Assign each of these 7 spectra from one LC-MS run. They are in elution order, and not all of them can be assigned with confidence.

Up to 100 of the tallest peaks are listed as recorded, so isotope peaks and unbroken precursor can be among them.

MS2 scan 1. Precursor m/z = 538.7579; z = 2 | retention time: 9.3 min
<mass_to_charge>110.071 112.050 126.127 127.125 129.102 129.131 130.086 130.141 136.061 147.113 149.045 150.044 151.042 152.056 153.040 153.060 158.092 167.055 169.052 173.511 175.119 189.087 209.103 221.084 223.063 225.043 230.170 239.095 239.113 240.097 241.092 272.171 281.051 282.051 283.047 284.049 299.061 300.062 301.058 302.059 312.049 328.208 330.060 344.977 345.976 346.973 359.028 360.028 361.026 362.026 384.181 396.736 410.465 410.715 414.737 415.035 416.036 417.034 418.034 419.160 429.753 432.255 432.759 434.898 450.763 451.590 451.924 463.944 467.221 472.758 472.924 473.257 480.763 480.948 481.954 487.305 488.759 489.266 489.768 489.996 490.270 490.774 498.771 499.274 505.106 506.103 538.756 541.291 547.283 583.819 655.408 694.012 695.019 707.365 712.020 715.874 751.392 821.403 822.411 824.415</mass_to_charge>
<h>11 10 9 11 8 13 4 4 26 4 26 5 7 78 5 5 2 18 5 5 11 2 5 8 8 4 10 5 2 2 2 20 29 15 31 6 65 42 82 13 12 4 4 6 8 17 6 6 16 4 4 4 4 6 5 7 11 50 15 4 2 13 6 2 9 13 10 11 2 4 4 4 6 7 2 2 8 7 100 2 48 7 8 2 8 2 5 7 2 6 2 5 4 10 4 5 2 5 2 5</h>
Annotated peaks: 110.071 H immonium; 126.127 reporter ion; 127.125 reporter ion; 129.131 reporter ion; 130.141 reporter ion; 158.092 y1-17; 175.119 y1; 230.170 intact tag; 272.171 y2; 489.768 precursor-98^2+; 490.270 precursor-98^2+ M+1; 490.774 precursor-98^2+ M+2; 538.756 precursor^2+; 541.291 b3; 707.365 b5-98
Rank 1: (tmt)-SHSPS(ph)PR
Chance of being right: 0.85
Theoretical neutral mass: 1075.5015 Da; Precursor mass error: -0.2 ppm; Share of listed intensity explained: 23%; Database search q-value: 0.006; Taxon: Homo sapiens

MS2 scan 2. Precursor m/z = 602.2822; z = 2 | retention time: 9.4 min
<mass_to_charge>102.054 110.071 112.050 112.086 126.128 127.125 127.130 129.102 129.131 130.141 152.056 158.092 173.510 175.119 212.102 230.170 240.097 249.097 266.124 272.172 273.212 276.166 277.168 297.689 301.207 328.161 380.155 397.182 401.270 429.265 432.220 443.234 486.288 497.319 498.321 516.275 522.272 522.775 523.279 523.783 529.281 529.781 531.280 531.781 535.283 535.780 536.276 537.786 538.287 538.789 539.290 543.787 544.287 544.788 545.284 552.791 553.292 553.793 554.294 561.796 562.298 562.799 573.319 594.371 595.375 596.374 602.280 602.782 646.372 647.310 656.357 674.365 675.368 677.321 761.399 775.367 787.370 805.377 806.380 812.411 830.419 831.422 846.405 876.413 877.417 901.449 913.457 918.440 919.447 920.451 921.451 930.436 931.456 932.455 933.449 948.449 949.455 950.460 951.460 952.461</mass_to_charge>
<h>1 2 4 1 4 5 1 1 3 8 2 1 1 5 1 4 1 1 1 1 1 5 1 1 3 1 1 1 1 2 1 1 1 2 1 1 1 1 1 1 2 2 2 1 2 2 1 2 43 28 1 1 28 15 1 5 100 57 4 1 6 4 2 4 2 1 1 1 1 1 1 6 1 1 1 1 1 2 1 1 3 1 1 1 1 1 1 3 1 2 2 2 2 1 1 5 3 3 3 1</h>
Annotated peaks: 112.086 R-17 immonium; 126.128 reporter ion; 127.125 reporter ion; 127.130 reporter ion; 129.131 reporter ion; 130.141 reporter ion; 158.092 y1-17; 175.119 y1; 230.170 intact tag; 273.212 a1; 276.166 y2; 277.168 y2 M+1; 301.207 b1; 401.270 a2; 429.265 b2; 432.220 y4-98; 486.288 b3; 553.292 precursor-98^2+; 553.793 precursor-98^2+ M+1; 554.294 precursor-98^2+ M+2; 573.319 b4; 602.280 precursor^2+; 602.782 precursor^2+ M+1; 646.372 a5; 656.357 b5-18; 674.365 b5; 675.368 b5 M+1; 677.321 y7-98; 761.399 b6; 805.377 y8-98; 806.380 y8-98 M+1; 830.419 b7-98; 831.422 b7-98 M+1
Rank 1: (tmt)-AQGSTSS(ph)TR
Chance of being right: 0.75
Other candidates: (tmt)-AQGSTS(ph)STR, probability 0.20
The peaks do not settle the modification site.
Taxon: Homo sapiens

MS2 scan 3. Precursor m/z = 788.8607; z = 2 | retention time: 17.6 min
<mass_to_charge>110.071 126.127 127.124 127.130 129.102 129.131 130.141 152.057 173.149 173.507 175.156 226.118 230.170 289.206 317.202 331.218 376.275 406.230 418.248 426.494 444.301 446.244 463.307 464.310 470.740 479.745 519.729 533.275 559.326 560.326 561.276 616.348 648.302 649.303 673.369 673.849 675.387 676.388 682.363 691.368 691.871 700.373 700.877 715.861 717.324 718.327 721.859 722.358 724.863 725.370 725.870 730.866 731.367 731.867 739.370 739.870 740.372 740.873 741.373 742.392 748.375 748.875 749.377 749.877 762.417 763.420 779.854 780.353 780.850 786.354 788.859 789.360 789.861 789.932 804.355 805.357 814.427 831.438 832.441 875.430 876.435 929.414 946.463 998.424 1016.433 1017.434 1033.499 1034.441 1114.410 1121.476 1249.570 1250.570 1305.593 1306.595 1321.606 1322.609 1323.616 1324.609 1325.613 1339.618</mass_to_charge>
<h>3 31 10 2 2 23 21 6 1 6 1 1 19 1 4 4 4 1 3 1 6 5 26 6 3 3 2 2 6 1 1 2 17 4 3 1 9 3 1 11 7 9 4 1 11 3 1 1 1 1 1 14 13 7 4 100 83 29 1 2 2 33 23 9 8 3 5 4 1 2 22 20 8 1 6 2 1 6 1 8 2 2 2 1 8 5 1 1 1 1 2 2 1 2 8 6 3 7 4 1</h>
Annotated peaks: 126.127 reporter ion; 127.124 reporter ion; 127.130 reporter ion; 129.131 reporter ion; 130.141 reporter ion; 230.170 intact tag; 289.206 a1; 317.202 b1; 376.275 y1; 418.248 a2; 446.244 b2; 463.307 y2; 464.310 y2 M+1; 533.275 b3; 560.326 y3-18; 648.302 b4; 649.303 b4 M+1; 675.387 y4; 676.388 y4 M+1; 717.324 b5-98; 718.327 b5-98 M+1; 739.870 precursor-98^2+; 740.372 precursor-98^2+ M+1; 740.873 precursor-98^2+ M+2; 741.373 precursor-98^2+ M+3; 762.417 y5; 763.420 y5 M+1; 779.854 precursor-18^2+; 780.353 precursor-18^2+ M+1; 780.850 precursor-18^2+ M+2; 788.859 precursor^2+; 789.360 precursor^2+ M+1; 789.861 precursor^2+ M+2; 804.355 b6-98; 805.357 b6-98 M+1; 831.438 y6-98; 832.441 y6-98 M+1; 929.414 y6; 946.463 y7-98; 1016.433 b8-98; 1017.434 b8-98 M+1; 1033.499 y8-98; 1114.410 b8
Rank 1: (tmt)-SESDS(ph)SPDSK(tmt)
Chance of being right: 0.95
Theoretical neutral mass: 1575.7071 Da; Precursor mass error: -0.2 ppm; Share of listed intensity explained: 67%; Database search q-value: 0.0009; Taxon: Homo sapiens

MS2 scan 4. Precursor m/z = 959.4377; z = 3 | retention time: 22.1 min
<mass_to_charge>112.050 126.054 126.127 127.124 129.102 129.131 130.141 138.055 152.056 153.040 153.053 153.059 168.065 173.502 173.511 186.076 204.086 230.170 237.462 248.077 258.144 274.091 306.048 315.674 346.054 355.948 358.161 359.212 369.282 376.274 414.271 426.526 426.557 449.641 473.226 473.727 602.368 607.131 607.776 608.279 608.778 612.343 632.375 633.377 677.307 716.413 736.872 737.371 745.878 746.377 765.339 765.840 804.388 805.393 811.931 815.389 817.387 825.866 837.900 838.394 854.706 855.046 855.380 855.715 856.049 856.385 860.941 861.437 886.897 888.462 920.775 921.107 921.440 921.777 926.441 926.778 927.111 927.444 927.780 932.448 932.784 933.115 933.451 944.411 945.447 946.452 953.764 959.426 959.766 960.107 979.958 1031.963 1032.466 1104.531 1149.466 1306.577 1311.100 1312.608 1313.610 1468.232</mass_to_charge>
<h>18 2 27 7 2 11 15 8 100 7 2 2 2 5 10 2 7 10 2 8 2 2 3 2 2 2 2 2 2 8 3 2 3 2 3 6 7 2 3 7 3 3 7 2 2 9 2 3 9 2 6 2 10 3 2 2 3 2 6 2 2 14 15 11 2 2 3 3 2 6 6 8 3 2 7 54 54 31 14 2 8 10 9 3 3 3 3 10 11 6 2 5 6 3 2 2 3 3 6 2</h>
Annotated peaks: 126.127 reporter ion; 127.124 reporter ion; 129.131 reporter ion; 130.141 reporter ion; 230.170 intact tag; 359.212 b1; 376.274 y1; 602.368 y3; 716.413 y4; 736.872 b10-98^2+; 737.371 b10-98^2+ M+1; 817.387 b5; 837.900 b12-98^2+; 838.394 b12-98^2+ M+1; 886.897 b12^2+; 888.462 y6; 926.778 precursor-98^3+; 927.111 precursor-98^3+ M+1; 927.444 precursor-98^3+ M+2; 927.780 precursor-98^3+ M+3; 953.764 precursor-17^3+; 1031.963 b16-98^2+; 1032.466 b16-98^2+ M+1; 1104.531 y8; 1306.577 y10
Rank 1: (tmt)-ENQSEGK(tmt)GS(ph)DSDSEGDNPEK(tmt)
Chance of being right: 0.55
Other candidates: (tmt)-ENQSEGK(tmt)GSDS(ph)DSEGDNPEK(tmt), probability 0.30
The peaks do not settle the modification site.
Taxon: Homo sapiens

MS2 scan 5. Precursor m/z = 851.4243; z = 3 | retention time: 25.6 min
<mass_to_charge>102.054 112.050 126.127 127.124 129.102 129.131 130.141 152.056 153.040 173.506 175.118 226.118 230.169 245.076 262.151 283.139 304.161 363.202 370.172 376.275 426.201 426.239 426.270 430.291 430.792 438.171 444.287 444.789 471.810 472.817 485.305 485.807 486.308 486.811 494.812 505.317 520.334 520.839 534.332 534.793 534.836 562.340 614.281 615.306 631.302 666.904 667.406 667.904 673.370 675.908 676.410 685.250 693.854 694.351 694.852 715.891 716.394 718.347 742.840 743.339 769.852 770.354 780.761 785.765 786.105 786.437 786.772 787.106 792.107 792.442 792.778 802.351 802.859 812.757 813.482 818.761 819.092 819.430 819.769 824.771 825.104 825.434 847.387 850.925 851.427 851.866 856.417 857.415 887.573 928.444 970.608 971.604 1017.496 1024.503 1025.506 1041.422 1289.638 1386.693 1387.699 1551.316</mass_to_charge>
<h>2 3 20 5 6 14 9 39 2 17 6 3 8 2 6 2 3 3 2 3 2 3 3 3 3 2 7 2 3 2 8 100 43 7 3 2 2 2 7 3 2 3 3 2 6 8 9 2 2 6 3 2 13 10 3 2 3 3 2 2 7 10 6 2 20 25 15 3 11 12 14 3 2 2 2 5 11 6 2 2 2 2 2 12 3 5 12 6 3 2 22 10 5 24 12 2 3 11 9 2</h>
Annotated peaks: 102.054 E immonium; 126.127 reporter ion; 127.124 reporter ion; 129.131 reporter ion; 130.141 reporter ion; 175.118 y1; 226.118 int. PQ; 230.169 intact tag; 304.161 y2; 444.287 b4^2+; 444.789 b4^2+ M+1; 485.807 b5-98^2+; 486.308 b5-98^2+ M+1; 486.811 b5-98^2+ M+2; 534.332 b6-98^2+; 534.793 b5^2+; 534.836 b6-98^2+ M+1; 614.281 y5-17; 631.302 y5; 693.854 y13-98^2+; 694.351 y13-98^2+ M+1; 694.852 y13-98^2+ M+2; 715.891 b9-98^2+; 716.394 b9-98^2+ M+1; 742.840 y13^2+; 743.339 y13^2+ M+1; 818.761 precursor-98^3+; 819.092 precursor-98^3+ M+1; 819.430 precursor-98^3+ M+2; 819.769 precursor-98^3+ M+3; 851.427 precursor^3+; 856.417 y7; 857.415 y7 M+1; 887.573 b4; 970.608 b5-98; 971.604 b5-98 M+1; 1024.503 y9; 1025.506 y9 M+1; 1289.638 y12-98; 1386.693 y13-98; 1387.699 y13-98 M+1
Rank 1: (tmt)-AK(tmt)TQT(ph)PPVS(ph)PAPQPTEER
Chance of being right: 0.90
Theoretical neutral mass: 2551.2490 Da; Precursor mass error: +0.8 ppm; Share of listed intensity explained: 56%; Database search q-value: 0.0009; Taxon: Homo sapiens

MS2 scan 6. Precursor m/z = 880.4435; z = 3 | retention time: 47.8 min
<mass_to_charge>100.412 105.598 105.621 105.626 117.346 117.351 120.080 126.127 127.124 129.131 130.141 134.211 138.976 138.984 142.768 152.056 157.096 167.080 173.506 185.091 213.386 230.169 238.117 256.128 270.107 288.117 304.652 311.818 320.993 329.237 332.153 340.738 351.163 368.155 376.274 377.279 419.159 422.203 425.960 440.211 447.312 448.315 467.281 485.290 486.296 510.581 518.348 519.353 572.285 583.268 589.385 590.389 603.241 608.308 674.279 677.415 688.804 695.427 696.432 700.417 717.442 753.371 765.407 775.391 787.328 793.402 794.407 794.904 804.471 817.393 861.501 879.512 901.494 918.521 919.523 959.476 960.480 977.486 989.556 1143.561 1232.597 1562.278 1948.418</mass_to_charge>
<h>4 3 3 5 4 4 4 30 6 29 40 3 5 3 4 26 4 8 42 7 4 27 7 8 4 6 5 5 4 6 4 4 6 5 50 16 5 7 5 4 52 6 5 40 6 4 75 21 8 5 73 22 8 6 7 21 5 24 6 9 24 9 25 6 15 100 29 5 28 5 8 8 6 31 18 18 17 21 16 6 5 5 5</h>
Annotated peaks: 126.127 reporter ion; 127.124 reporter ion; 129.131 reporter ion; 130.141 reporter ion; 157.096 int. PS-28; 167.080 int. PS-18; 185.091 int. PS; 230.169 intact tag; 238.117 int. PSA-18; 256.128 int. PSA; 270.107 int. TDA-18; 288.117 int. TDA; 329.237 b1; 376.274 y1; 377.279 y1 M+1; 419.159 int. AMTD; 440.211 int. PSPSA; 447.312 y2; 448.315 y2 M+1; 485.290 b3-98; 486.296 b3-98 M+1; 518.348 y3; 519.353 y3 M+1; 583.268 b3; 589.385 y4; 590.389 y4 M+1; 603.241 int. PSAMTD; 695.427 b5-98; 696.432 b5-98 M+1; 700.417 y5-17; 717.442 y5; 765.407 a5; 775.391 b5-18; 793.402 b5; 794.407 b5 M+1; 804.471 y6; 901.494 y7-17; 918.521 y7; 919.523 y7 M+1; 959.476 b7-18; 960.480 b7-18 M+1; 977.486 b7; 989.556 y8; 1143.561 b9-18; 1232.597 b10
Rank 1: (tmt)-VSS(ph)PLPSPSAMTDAANSQAAAK(tmt)
Chance of being right: 0.80
Other candidates: (tmt)-VS(ph)SPLPSPSAMTDAANSQAAAK(tmt), probability 0.20
The peaks do not settle the modification site.
Taxon: Homo sapiens

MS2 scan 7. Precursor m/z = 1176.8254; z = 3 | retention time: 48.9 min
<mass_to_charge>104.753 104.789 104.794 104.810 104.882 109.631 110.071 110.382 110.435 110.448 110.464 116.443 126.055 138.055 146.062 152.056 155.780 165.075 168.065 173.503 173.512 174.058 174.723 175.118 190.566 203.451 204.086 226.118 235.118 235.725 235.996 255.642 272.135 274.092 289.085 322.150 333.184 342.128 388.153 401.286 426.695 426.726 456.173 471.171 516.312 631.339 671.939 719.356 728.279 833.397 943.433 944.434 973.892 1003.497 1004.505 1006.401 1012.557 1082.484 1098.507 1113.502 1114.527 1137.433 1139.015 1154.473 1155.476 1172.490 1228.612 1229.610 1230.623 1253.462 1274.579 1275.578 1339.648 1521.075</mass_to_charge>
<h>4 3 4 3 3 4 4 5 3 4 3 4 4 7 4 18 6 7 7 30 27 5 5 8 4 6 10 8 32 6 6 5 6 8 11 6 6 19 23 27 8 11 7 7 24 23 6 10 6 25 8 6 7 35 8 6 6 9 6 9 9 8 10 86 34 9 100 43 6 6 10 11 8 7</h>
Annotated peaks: 110.071 H immonium; 146.062 a1; 174.058 b1; 175.118 y1; 226.118 int. QP; 235.118 int. PH; 272.135 int. RD; 289.085 b2; 322.150 int. PHS; 342.128 int. PED; 388.153 b3; 401.286 y3; 471.171 int. PEDE; 516.312 y4; 631.339 y5; 833.397 y7; 1003.497 y9; 1004.505 y9 M+1; 1114.527 y10-17; 1137.433 b9; 1139.015 y20^2+; 1154.473 b10-98; 1155.476 b10-98 M+1; 1228.612 y11; 1229.610 y11 M+1; 1230.623 y11 M+2; 1274.579 y22^2+; 1339.648 y12-17
Rank 1: (ac)-MDVAES(ph)PERDPHSPEDEEQPQGLSDDDILR
Chance of being right: 0.85
Other candidates: (ac)-MDVAESPERDPHS(ph)PEDEEQPQGLSDDDILR, probability 0.05
The peaks do not settle the modification site.
Theoretical neutral mass: 3527.4672 Da; Precursor mass error: -3.6 ppm; Share of listed intensity explained: 63%; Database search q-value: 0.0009; Taxon: Homo sapiens

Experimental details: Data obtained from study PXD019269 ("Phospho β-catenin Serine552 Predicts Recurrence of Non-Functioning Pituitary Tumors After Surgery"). The sample was sourced from Homo sapiens. The sample: material: pituitary tumour tissue; clinical group: non-functioning pituitary tumour; extract: TiO2 phosphopeptide enrichment; tmt channels: non-invasive/non-recurrent (126), invasive (127, 129), recurrent (130); fraction: bRPLC fraction 3. Proteins were digested with trypsin. Fragmentation: HCD; instrument: LTQ Orbitrap.